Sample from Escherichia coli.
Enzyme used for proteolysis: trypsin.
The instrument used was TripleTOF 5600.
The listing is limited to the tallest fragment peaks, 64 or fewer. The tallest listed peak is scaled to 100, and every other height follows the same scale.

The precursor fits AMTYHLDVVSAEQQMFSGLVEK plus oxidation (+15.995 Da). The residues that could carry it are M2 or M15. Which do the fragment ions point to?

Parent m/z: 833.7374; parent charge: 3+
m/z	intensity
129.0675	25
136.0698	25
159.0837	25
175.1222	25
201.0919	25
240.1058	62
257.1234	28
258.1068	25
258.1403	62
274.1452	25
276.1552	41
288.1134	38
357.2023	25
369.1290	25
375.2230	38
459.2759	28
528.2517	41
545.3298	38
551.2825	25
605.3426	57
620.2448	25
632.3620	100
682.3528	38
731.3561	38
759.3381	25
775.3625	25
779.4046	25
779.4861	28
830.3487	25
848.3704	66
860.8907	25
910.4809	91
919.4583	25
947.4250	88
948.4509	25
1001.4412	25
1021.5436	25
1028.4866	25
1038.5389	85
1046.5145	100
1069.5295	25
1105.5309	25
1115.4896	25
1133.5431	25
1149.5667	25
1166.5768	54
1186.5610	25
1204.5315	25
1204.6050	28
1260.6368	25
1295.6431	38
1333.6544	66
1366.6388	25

The modification resides on M2; written in full, AM(+15.99)TYHLDVVSAEQQMFSGLVEK. It is M2, and not M15, that fits y_8 at 910.4809, b_8 at 947.4250 and b_9 at 1046.5145.

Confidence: 99%
Annotated peaks: y_2 at 276.1552; y_3 at 375.2230; y_5 at 545.3298; y_6 at 632.3620; y_8 at 910.4809; y_9 at 1038.5389; y_10 at 1166.5768; y_11 at 1295.6431; b_5 at 620.2448; b_7 at 848.3704; b_8 at 947.4250; b_9 at 1046.5145; b_10 at 1133.5431; b_15(2+) at 860.8907; y_2-18 at 258.1403; y_10-17 at 1149.5667; b_7-18 at 830.3487; b_9-18 at 1028.4866; b_10-64 at 1069.5295; b_11-18 at 1186.5610; a_10 at 1105.5309; internal QQ at 257.1234; internal EQ at 258.1068